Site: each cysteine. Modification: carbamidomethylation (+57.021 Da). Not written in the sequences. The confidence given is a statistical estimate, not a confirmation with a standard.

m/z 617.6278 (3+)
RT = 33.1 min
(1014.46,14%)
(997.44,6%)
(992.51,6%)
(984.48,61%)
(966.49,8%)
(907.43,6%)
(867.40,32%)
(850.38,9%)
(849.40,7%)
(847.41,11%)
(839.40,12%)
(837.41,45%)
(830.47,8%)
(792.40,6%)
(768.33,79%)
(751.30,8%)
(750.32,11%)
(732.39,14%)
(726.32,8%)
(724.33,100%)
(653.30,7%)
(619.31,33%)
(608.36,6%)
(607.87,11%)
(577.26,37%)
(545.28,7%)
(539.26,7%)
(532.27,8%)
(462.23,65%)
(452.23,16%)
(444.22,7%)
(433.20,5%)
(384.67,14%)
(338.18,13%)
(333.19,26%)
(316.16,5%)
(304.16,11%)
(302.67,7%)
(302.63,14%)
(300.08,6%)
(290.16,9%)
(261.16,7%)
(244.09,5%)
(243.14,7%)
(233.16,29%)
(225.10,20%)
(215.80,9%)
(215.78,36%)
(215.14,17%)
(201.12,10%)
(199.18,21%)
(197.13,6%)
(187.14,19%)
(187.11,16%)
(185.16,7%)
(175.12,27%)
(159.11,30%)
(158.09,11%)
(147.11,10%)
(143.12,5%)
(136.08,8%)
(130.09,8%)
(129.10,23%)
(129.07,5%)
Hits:
  HSLNSNDVFIFDEGTR [0.99]
Modifications: none | Formula: C80H119N23O28 | Theoretical neutral mass: 1849.8595 Da | Precursor mass error: +1.1 ppm | Matched intensity: 62% | Backbone bonds with an ion: 13 of 15 | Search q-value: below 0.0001 | Protein's organism: Echinococcus multilocularis | Order taken from the database: H1-S2, G14-T15
Identified fragments:
(1014.46,14%) "b9"
(997.44,6%) "b9-17"
(992.51,6%) "?"
(984.48,61%) "y8"
(966.49,8%) "?"
(907.43,6%) "?"
(867.40,32%) "b8"
(850.38,9%) "b8-17"
(849.40,7%) "?"
(847.41,11%) "?"
(839.40,12%) "a8"
(837.41,45%) "y7"
(830.47,8%) "?"
(792.40,6%) "?"
(768.33,79%) "b7"
(751.30,8%) "b7-17"
(750.32,11%) "b7-18"
(732.39,14%) "?"
(726.32,8%) "?"
(724.33,100%) "y6"
(653.30,7%) "b6"
(619.31,33%) "?"
(608.36,6%) "?"
(607.87,11%) "?"
(577.26,37%) "y5"
(545.28,7%) "?"
(539.26,7%) "b5"
(532.27,8%) "?"
(462.23,65%) "y4"
(452.23,16%) "b4"
(444.22,7%) "y4-18"
(433.20,5%) "?"
(384.67,14%) "b7^2"
(338.18,13%) "b3"
(333.19,26%) "y3"
(316.16,5%) "y3-17"
(304.16,11%) "?"
(302.67,7%) "?"
(302.63,14%) "?"
(300.08,6%) "?"
(290.16,9%) "?"
(261.16,7%) "FI internal"
(244.09,5%) "?"
(243.14,7%) "?"
(233.16,29%) "FI-28 internal"
(225.10,20%) "b2"
(215.80,9%) "?"
(215.78,36%) "?"
(215.14,17%) "?"
(201.12,10%) "SL internal"
(199.18,21%) "?"
(197.13,6%) "?"
(187.14,19%) "?"
(187.11,16%) "?"
(185.16,7%) "?"
(175.12,27%) "y1"
(159.11,30%) "?"
(158.09,11%) "y1-17"
(147.11,10%) "?"
(143.12,5%) "?"
(136.08,8%) "?"
(130.09,8%) "?"
(129.10,23%) "?"
(129.07,5%) "?"

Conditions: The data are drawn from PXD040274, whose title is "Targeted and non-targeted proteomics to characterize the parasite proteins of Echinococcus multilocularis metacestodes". Taxon: Echinococcus multilocularis. Conditions of this sample: material: metacestode vesicle tissue; method: nanoLC C18, Q Exactive, data-dependent label-free. The proteins were cleaved with trypsin. Tandem mass spectra were obtained by HCD.